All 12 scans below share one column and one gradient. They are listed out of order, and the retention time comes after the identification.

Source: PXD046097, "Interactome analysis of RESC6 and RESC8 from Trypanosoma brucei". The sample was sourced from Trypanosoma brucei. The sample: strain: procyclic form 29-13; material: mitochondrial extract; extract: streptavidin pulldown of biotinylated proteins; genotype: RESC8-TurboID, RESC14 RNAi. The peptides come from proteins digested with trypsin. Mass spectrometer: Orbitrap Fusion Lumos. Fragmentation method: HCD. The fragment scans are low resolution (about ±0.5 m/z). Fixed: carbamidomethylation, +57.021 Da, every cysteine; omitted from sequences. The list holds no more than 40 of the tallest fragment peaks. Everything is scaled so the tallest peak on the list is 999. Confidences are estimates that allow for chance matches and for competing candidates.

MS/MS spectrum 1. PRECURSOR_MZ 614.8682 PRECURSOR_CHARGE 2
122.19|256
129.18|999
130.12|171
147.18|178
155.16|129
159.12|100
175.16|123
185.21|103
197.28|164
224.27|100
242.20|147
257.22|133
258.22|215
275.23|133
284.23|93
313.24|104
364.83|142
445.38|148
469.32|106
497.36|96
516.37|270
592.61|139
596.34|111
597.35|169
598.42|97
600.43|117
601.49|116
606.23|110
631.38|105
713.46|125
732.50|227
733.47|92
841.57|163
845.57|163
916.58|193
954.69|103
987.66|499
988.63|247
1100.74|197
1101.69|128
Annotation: 147.18: y(1) +K; 275.23: y(2) +Q; 445.38: y(4) +GI; 516.37: y(5) +A; 631.38: y(6) +D; 732.50: y(7) +T; 845.57: y(8) +L; 916.58: y(9) +A; 987.66: y(10) +A; 1100.74: y(11) +L; 242.20: b(2) +KL; 313.24: b(3) +A; 497.36: b(5) +AL; 713.46: b(7) +TD; 841.57: b(9) +AG; 954.69: b(10) +I; 129.18: y(1)-H2O; 257.22: y(2)-H2O; 258.22: y(2)-NH3; 224.27: b(2)-H2O; 606.23: p-H2O 2+; 733.47: y(7) M+1; 988.63: y(10) M+1; 1101.69: y(11) M+1
Top candidate: KLAALTDAGIQK
Estimated probability: 99%
Retention time: 34.4 min

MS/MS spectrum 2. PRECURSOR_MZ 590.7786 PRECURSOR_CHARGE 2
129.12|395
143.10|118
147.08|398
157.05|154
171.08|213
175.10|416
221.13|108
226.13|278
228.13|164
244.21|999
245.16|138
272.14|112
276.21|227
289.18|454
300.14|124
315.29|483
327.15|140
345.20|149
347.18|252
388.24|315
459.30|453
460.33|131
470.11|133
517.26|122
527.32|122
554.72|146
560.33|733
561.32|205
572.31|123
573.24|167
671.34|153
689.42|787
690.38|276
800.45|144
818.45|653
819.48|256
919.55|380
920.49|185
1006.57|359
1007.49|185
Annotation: 289.18: y(3) +GGR; 388.24: y(4) +V; 459.30: y(5) +A; 560.33: y(6) +T; 689.42: y(7) +E; 818.45: y(8) +E; 919.55: y(9) +T; 1006.57: y(10) +S; 272.14: y(3)-NH3; 671.34: y(7)-H2O; 800.45: y(8)-H2O; 157.05: b(2)-H2O; 244.21: b(3)-H2O; 345.20: b(4)-H2O; 147.08: a(2); 175.10: b(2) or y(1); 460.33: y(5) M+1; 561.32: y(6) M+1; 690.38: y(7) M+1; 819.48: y(8) M+1; 920.49: y(9) M+1; 1007.49: y(10) M+1
Top candidate: SSSTEETAVGGR
Estimated probability: 99%
Retention time: 20.2 min

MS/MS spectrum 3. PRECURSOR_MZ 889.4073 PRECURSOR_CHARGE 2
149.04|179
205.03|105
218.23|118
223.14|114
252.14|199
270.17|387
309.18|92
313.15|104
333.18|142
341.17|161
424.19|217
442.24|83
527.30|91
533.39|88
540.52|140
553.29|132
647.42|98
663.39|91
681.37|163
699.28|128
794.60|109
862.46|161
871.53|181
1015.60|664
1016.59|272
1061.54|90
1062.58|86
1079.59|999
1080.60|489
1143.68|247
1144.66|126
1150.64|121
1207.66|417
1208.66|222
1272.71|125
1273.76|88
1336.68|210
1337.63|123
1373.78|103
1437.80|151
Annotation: 218.23: y(2) +AK; 333.18: y(3) +D; 533.39: y(5) +TV; 647.42: y(6) +N; 1079.59: y(10); 540.52: y(10) 2+; 1150.64: y(11) +A; 1207.66: y(12) +G; 1336.68: y(13) +E; 1437.80: y(14) +T; 270.17: b(3) +DGP; 341.17: b(4) +A; 442.24: b(5) +T; 699.28: b(8) +EGA; 1061.54: y(10)-H2O; 252.14: b(3)-H2O; 424.19: b(5)-H2O; 553.29: b(6)-H2O; 681.37: b(8)-H2O; 313.15: a(4); 794.60: y(16)-H2O 2+ or y(7); 1080.60: y(10) M+1; 1208.66: y(12) M+1; 1337.63: y(13) M+1
Top candidate: DGPATEGAPSTM(+15.99)NTVDAK
Estimated probability: 99%
Retention time: 25.1 min

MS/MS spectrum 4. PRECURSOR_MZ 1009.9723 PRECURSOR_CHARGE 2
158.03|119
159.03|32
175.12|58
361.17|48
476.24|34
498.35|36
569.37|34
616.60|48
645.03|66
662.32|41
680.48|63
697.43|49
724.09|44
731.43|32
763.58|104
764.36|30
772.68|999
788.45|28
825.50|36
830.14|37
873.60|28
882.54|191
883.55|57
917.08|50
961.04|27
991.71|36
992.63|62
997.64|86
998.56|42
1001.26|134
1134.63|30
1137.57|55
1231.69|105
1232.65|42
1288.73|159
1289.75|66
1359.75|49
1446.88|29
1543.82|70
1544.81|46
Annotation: 175.12: y(1) +R; 498.35: y(4) +HSV; 569.37: y(5) +A; 697.43: y(7) +GA; 825.50: y(9) +GA; 882.54: y(10) +G; 997.64: y(11) +D; 1134.63: y(12) +H; 1231.69: y(13) +P; 616.60: y(13) 2+; 1288.73: y(14) +G; 645.03: y(14) 2+; 1359.75: y(15) +A; 1446.88: y(16) +S; 724.09: y(16) 2+; 1543.82: y(17) +P; 772.68: y(17) 2+; 917.08: y(20) 2+ +SSD; 476.24: b(5); 731.43: b(8) +PSA; 788.45: b(9) +G; 1137.57: b(12) +PHD; 158.03: y(1)-NH3; 763.58: y(17)-H2O 2+; 1001.26: p-H2O 2+; 883.55: y(10) M+1; 998.56: y(11) M+1; 1232.65: y(13) M+1; 1289.75: y(14) M+1; 1544.81: y(17) M+1
Top candidate: VSSSDPSAGPHDGGAGAAHSVR
Estimated probability: 99%
Retention time: 20.0 min

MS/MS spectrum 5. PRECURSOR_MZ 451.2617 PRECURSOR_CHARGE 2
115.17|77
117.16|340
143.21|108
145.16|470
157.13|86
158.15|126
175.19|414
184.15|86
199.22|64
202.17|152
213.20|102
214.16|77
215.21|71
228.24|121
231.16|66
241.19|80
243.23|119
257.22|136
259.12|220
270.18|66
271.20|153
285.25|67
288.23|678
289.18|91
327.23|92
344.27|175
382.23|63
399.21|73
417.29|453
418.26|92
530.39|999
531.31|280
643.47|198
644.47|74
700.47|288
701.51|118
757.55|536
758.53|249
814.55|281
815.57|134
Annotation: 175.19: y(1) +R; 288.23: y(2) +L; 417.29: y(3) +E; 530.39: y(4) +L; 643.47: y(5) +L; 700.47: y(6) +G; 757.55: y(7) +G; 814.55: y(8) +G; 145.16: b(2) +SG; 202.17: b(3) +G; 259.12: b(4) +G; 157.13: y(1)-H2O; 158.15: y(1)-NH3; 270.18: y(2)-H2O; 271.20: y(2)-NH3; 184.15: b(3)-H2O; 241.19: b(4)-H2O; 117.16: a(2); 231.16: a(4); 344.27: a(5); 418.26: y(3) M+1; 531.31: y(4) M+1; 644.47: y(5) M+1; 701.51: y(6) M+1; 758.53: y(7) M+1; 815.57: y(8) M+1
Top candidate: SGGGLLELR
Estimated probability: 99%
Retention time: 46.1 min

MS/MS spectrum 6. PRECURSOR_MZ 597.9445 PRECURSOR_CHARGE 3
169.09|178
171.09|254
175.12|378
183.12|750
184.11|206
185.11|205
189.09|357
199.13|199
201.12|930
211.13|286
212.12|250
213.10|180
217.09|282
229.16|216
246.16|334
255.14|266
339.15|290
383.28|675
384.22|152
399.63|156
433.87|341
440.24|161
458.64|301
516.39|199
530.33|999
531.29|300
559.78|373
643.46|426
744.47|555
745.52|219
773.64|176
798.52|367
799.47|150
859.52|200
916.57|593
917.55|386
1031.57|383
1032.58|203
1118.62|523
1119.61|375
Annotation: 175.12: y(1) +R; 246.16: y(2) +A; 383.28: y(3) +H; 530.33: y(4) +F; 643.46: y(5) +L; 744.47: y(6) +T; 859.52: y(7) +D; 916.57: y(8) +G; 1031.57: y(9) +D; 1118.62: y(10) +S; 559.78: y(10) 2+; 229.16: b(2) +EV; 211.13: b(2)-H2O; 440.24: b(4)-H2O; 201.12: a(2); 458.64: y(8) 2+ or b(9)-H2O 2+; 773.64: y(14)-H2O 2+ or b(14) 2+; 384.22: y(3) M+1; 531.29: y(4) M+1; 745.52: y(6) M+1; 917.55: y(8) M+1; 1032.58: y(9) M+1; 1119.61: y(10) M+1
Top candidate: EVQTSESDGDTLFHAR
Estimated probability: 99%
Retention time: 35.3 min

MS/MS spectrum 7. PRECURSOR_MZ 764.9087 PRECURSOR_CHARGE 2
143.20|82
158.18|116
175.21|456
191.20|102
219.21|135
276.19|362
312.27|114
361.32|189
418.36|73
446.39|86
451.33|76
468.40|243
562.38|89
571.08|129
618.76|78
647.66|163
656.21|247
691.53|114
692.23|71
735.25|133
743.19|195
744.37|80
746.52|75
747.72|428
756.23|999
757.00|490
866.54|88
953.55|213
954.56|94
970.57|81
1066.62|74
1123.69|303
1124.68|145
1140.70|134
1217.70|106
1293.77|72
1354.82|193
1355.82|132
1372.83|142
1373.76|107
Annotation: 175.21: y(1) +R; 468.40: y(3) +HR; 970.57: y(8); 1140.70: y(10) +GL; 571.08: y(10) 2+; 656.21: y(12) 2+ +GI; 691.53: y(13) 2+ +A; 219.21: b(2) +FA; 276.19: b(3) +G; 446.39: b(5) +IG; 1354.82: b(13); 158.18: y(1)-NH3; 451.33: y(3)-NH3; 866.54: y(7)-NH3; 953.55: y(8)-NH3; 1066.62: y(9)-NH3; 1123.69: y(10)-NH3; 1293.77: y(12)-NH3; 191.20: a(2); 361.32: a(4); 418.36: a(5); 756.23: p-H2O 2+; 954.56: y(8)-NH3 M+1; 1124.68: y(10)-NH3 M+1; 1355.82: b(13) M+1
Top candidate: FAGIGLSNTAEHRR
Estimated probability: 99%
Retention time: 32.2 min

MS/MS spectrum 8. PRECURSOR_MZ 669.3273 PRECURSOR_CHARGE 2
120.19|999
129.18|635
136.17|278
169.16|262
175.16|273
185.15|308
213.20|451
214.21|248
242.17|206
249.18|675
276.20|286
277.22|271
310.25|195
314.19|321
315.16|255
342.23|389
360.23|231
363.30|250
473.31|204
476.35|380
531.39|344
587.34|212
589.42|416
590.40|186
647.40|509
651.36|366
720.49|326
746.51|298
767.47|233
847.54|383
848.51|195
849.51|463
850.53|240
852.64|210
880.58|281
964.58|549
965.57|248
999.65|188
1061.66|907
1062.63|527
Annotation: 175.16: y(1) +R; 276.20: y(2) +T; 363.30: y(3) +S; 476.35: y(4) +L; 589.42: y(5) +L; 720.49: y(6) +M; 849.51: y(7) +E; 964.58: y(8) +D; 1061.66: y(9) +P; 531.39: y(9) 2+; 277.22: b(2) +FE; 249.18: a(2); 590.40: y(5) M+1; 850.53: y(7) M+1; 965.57: y(8) M+1
Top candidate: FEPDEMLLSTR
Estimated probability: 99%
Retention time: 53.7 min

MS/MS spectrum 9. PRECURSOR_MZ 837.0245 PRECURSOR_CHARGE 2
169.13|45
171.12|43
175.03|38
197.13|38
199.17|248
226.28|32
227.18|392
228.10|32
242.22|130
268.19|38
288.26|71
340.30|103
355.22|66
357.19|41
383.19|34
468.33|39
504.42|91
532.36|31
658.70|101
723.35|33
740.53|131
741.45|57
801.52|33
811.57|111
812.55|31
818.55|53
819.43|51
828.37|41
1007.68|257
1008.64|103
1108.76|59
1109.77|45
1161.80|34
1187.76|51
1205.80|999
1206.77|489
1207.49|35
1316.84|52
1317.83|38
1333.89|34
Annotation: 175.03: y(1) +R; 288.26: y(2) +L; 740.53: y(6); 811.57: y(7) +A; 1007.68: y(9) +PV; 504.42: y(9) 2+; 1108.76: y(10) +T; 1205.80: y(11) +P; 1333.89: y(12) +Q; 227.18: b(2) +IL; 340.30: b(3) +L; 468.33: b(4) +Q; 1187.76: y(11)-H2O; 1316.84: y(12)-NH3; 658.70: y(12)-H2O 2+; 199.17: a(2); 741.45: y(6) M+1; 812.55: y(7) M+1; 1008.64: y(9) M+1; 1109.77: y(10) M+1; 1206.77: y(11) M+1; 1317.83: y(12)-NH3 M+1
Top candidate: ILLQPTPVAPLLELR
Estimated probability: 99%
Retention time: 74.5 min

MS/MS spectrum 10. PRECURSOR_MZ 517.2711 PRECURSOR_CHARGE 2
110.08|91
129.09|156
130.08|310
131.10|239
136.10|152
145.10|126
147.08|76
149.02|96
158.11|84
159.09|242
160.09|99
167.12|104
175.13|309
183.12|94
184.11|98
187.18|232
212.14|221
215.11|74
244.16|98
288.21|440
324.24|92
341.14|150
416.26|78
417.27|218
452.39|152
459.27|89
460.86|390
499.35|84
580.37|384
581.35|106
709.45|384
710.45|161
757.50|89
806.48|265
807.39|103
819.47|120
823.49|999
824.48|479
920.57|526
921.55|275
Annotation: 175.13: y(1) +R; 288.21: y(2) +L; 417.27: y(3) +E; 580.37: y(4) +Y; 709.45: y(5) +E; 823.49: y(6) +N; 920.57: y(7) +P; 460.86: y(7) 2+; 158.11: y(1)-NH3; 806.48: y(6)-NH3; 183.12: a(2); 136.10: imm(Y); 581.35: y(4) M+1; 710.45: y(5) M+1; 807.39: y(6)-NH3 M+1; 824.48: y(6) M+1; 921.55: y(7) M+1
Top candidate: IPNEYELR
Estimated probability: 99%
Retention time: 35.4 min

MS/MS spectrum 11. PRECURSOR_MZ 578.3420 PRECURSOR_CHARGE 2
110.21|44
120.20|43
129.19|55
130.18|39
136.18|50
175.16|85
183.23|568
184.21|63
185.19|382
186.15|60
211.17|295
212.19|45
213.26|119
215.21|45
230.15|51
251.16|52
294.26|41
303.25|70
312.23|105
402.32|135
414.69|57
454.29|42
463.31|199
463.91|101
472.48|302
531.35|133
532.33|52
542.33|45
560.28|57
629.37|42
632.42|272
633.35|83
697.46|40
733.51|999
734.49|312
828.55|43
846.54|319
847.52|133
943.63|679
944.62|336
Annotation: 175.16: y(1) +R; 303.25: y(3) +AG; 402.32: y(4) +V; 531.35: y(5) +E; 632.42: y(6) +T; 733.51: y(7) +T; 846.54: y(8) +L; 943.63: y(9) +P; 472.48: y(9) 2+; 213.26: b(2) +IV; 215.21: y(2)-NH3; 828.55: y(8)-H2O; 463.31: y(9)-H2O 2+; 185.19: a(2); 532.33: y(5) M+1; 633.35: y(6) M+1; 734.49: y(7) M+1; 847.52: y(8) M+1; 944.62: y(9) M+1
Top candidate: IVPLTTEVAGR
Estimated probability: 99%
Retention time: 42.2 min

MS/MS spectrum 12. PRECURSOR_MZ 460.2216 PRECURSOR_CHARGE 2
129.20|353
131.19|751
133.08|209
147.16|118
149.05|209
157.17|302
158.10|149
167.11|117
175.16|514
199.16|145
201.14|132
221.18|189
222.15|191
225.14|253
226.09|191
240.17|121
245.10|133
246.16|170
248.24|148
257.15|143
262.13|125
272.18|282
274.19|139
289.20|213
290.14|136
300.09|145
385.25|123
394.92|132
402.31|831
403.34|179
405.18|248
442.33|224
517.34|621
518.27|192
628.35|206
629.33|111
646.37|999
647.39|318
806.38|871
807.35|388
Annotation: 175.16: y(1) +R; 289.20: y(2) +N; 402.31: y(3) +I; 517.34: y(4) +D; 646.37: y(5) +E; 806.38: y(6) +C; 274.19: b(2) +LC; 157.17: y(1)-H2O; 272.18: y(2)-NH3; 628.35: y(5)-H2O; 246.16: a(2); 385.25: b(3)-H2O or y(3)-NH3; 647.39: y(5) M+1; 807.35: y(6) M+1
Top candidate: LCEDINR
Estimated probability: 99%
Retention time: 24.5 min